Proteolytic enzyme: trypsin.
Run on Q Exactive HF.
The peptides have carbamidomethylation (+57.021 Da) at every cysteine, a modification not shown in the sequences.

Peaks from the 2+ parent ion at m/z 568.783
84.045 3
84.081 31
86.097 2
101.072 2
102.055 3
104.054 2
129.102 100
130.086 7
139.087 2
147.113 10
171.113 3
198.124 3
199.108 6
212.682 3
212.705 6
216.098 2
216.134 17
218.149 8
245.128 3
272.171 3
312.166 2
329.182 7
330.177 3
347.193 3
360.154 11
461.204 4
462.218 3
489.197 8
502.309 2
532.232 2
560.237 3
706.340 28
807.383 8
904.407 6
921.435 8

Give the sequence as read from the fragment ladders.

Precursor: m/z 568.783; charge: 2+; neutral mass: 1135.551 Da.

y series from the C-terminal end, starting value H2O + H+ (19.018):
y1 147.113: +128.095 = K
y2 218.149: +71.036 = A
y3 347.193: +129.044 = E
y4 462.218: +115.025 = D
y6 706.340: +244.122 = possibly F + P, or L/I + M (order not shown)
y7 807.383: +101.043 = T
y8 921.435: +114.052 = N
From the last y ion up to MH+: 215.12 = possibly K + S (order not shown)

Start at 1.007 (a proton) and follow the b series from the N-terminus:
b2 216.134: +215.127 = possibly K + S (order not shown)
b3 330.177: +114.043 = N

These singly charged ions give only part of the sequence: <215.127>NT<244.122>DEAK.

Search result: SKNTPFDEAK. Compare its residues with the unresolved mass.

215.127 = SK (calculated 215.127)
244.122 = PF (calculated 244.121)
Peptide mass: 1135.551 Da (calculated).

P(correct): 99%
Assigned peaks: {"y1-H2O": 129.102, "immonium K-NH3": 84.081, "y6": 706.340, "b2": 216.134, "internal PFD": 360.154, "y1": 147.113, "y2": 218.149, "y7": 807.383, "y8": 921.435, "internal PFDE": 489.197, "y3-H2O": 329.182, "y1-NH3": 130.086, "b2-NH3": 199.108, "y8-NH3": 904.407, "internal TPFD": 461.204, "immonium E": 102.055, "y4": 462.218, "y3": 347.193, "b3": 330.177, "b2-H2O": 198.124, "internal PFDEA": 560.237, "immonium E-H2O": 84.045, "b3-H2O": 312.166}